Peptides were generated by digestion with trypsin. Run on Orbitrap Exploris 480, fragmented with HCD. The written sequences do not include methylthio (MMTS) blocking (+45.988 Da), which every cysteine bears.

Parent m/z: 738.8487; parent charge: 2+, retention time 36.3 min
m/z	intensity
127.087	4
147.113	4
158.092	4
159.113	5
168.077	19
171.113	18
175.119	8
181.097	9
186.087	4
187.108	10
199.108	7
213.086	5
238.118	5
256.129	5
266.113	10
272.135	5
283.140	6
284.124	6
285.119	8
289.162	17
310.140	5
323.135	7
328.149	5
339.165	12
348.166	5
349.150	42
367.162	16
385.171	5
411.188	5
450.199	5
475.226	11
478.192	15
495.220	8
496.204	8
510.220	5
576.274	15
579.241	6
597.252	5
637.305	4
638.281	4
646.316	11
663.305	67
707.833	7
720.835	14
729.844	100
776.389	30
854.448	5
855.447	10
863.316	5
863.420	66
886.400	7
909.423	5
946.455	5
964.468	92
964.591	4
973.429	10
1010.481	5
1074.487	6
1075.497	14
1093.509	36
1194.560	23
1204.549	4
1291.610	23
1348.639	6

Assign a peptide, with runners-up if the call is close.
1) QGPTETSISTGENR (very strong)

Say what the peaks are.
| m/z | ion |
|---|---|
| 158.09 | a2 |
| 168.08 | b2-H2O |
| 171.11 | PT-CO internal |
| 175.12 | y1 |
| 181.10 | PT-H2O internal |
| 186.09 | b2 |
| 199.11 | PT internal |
| 238.12 | GPT-H2O internal |
| 256.13 | GPT internal |
| 266.11 | b3-NH3 |
| 272.14 | y2-NH3 |
| 283.14 | b3 |
| 289.16 | y2 |
| 310.14 | PTE-H2O internal |
| 328.15 | PTE internal |
| 367.16 | b4-NH3 |
| 385.17 | GPTE internal |
| 475.23 | y4 |
| 495.22 | b5-H2O |
| 496.20 | b5-NH3 |
| 576.27 | y5 |
| 597.25 | b6-NH3 |
| 637.31 | y12-H2O++ |
| 663.31 | y6 |
| 729.84 | parent-H2O++ |
| 776.39 | y7 |
| 863.42 | y8 |
| 946.46 | y9-H2O |
| 964.47 | y9 |
| 1075.50 | y10-H2O |
| 1093.51 | y10 |
| 1194.56 | y11 |
| 1291.61 | y12 |
| 1348.64 | y13 |

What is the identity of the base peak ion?
m/z 729.844: parent-H2O++, the whole peptide after loss of water.

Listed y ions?
y1, y2, y4, y5, y6, y7, y8, y9, y10, y11, y12 and y13.

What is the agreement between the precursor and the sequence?
The deviation from the calculated m/z of 738.8499 is -1.6 ppm.

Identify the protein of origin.
Uncharacterized protein (AXG93_592s1080, A0A176VDK5), residues 152 to 165; the same sequence is also encoded elsewhere (other genes: 1).